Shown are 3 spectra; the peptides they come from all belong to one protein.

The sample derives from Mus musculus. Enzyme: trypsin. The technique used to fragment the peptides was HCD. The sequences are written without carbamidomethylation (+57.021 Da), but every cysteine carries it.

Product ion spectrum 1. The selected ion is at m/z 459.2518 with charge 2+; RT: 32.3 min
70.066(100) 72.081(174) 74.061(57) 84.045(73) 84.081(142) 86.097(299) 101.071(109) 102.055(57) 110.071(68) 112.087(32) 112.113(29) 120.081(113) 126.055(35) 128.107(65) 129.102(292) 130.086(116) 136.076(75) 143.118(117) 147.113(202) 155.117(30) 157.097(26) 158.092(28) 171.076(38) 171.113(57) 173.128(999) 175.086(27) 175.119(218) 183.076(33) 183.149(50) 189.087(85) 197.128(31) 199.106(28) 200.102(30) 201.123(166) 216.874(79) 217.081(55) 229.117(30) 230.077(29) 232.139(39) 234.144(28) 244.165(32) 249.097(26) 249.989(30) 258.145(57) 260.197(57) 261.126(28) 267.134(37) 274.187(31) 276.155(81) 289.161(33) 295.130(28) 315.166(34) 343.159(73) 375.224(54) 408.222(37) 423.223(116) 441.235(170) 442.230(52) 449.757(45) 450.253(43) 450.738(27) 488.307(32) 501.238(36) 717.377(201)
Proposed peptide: TVGGDLVEK (very high, 99%)
Peak labels:
72.081: imm V
74.061: a1
84.045: imm E-H2O
84.081: imm K-NH3
86.097: imm L/I
102.055: imm E
129.102: y1-H2O
130.086: y1-NH3
147.113: y1
157.097: internal VG
173.128: a2
201.123: b2
229.117: internal DL
230.077: internal GGD
258.145: b3
276.155: y2
315.166: b4
343.159: internal GGDL
375.224: y3
450.738: p-NH3 2+
488.307: y4
717.377: y7

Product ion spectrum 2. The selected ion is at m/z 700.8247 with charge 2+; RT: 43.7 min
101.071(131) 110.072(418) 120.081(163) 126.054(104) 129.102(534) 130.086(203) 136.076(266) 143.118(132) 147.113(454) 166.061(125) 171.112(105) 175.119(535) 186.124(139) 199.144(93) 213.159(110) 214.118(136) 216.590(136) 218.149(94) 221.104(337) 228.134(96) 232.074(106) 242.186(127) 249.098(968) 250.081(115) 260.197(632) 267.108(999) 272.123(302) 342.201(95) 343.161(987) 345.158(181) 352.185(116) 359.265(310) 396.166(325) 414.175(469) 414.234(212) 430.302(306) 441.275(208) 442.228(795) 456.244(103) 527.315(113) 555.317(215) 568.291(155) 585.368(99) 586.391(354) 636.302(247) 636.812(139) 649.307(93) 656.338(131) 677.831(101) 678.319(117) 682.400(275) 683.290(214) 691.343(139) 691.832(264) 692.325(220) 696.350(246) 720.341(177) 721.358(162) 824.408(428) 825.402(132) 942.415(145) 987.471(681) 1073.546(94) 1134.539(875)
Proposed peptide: EHFYQQYMVR (very high, 99%)
Peak labels:
101.071: imm Q
110.072: imm H
120.081: imm F
136.076: imm Y
175.119: y1
249.098: b2-H2O
267.108: b2
396.166: b3-H2O
414.175: b3
568.291: y4
636.302: y9 2+
696.350: y5
824.408: y6
987.471: y7
1134.539: y8

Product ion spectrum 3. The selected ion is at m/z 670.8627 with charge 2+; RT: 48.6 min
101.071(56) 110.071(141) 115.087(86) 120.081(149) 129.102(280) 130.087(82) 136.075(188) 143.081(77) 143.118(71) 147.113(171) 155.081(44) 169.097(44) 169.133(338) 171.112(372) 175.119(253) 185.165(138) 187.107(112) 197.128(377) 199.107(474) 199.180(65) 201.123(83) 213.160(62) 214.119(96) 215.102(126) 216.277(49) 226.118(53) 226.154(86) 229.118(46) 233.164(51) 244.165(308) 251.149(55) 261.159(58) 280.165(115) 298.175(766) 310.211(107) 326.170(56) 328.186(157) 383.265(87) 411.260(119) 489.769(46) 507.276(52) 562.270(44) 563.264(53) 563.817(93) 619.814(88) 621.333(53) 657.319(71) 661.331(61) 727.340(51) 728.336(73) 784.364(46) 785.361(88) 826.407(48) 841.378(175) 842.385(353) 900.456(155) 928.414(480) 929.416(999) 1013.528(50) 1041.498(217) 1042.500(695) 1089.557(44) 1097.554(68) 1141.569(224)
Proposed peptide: VDLIDKFEHPK (very high, 99%)
Peak labels:
110.071: imm H
120.081: imm F
129.102: y1-H2O
130.087: y1-NH3
147.113: y1
187.107: a2
215.102: b2
226.154: y2-H2O
244.165: y2
328.186: b3
507.276: y8 2+
563.817: y9 2+
621.333: y10 2+
900.456: y7
1013.528: y8
1097.554: b9

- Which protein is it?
  Phenylalanine--tRNA ligase, mitochondrial (Fars2, Q99M01).

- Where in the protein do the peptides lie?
  EHFYQQYMVR (95-104), TVGGDLVEK (387-395), VDLIDKFEHPK (396-406).

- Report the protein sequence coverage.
  That is 30 of 451 residues, so 7%.